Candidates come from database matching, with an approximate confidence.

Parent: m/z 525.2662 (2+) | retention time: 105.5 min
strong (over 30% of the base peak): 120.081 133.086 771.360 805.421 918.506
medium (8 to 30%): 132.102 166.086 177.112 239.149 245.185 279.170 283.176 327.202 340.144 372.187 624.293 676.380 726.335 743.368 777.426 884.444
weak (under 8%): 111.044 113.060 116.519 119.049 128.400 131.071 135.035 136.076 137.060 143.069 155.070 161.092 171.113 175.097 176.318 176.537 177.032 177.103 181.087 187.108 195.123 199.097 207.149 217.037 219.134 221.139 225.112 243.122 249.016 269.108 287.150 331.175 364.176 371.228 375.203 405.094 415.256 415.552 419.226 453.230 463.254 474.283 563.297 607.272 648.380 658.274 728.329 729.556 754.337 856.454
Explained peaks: 120.081 is F immonium | 166.086 is y1 | 269.108 is b2 | 279.170 is y2 | 340.144 is b3 | 453.230 is b4 | 607.272 is b6-NH3 | 624.293 is b6 | 743.368 is a7 | 754.337 is b7-NH3 | 771.360 is b7 | 856.454 is a8 | 884.444 is b8
Peptide matches:
1. MHAINGFLF [0.99]
Mods: none | Chemical formula: C50H72N12O11S | Monoisotopic mass: 1048.5164 Da | Mass error: +1.4 ppm | Matched intensity: 33% | Bonds covered: 6 of 8 | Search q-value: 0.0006 | Measured neutral mass: 1048.518 Da | Residues the ladder does not order: M1-H2, N5-G6

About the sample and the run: The material is from Homo sapiens. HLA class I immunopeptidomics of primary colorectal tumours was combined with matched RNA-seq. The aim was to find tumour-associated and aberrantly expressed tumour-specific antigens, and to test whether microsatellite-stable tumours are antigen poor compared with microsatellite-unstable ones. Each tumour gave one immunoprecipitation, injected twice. Sample details: material: primary tumor tissue (colon); clinical group: colorectal adenocarcinoma; extract: HLA class I peptides (W6/32 immunoprecipitation). There was no protease digestion in this experiment. Analysis was carried out on Orbitrap Ascend.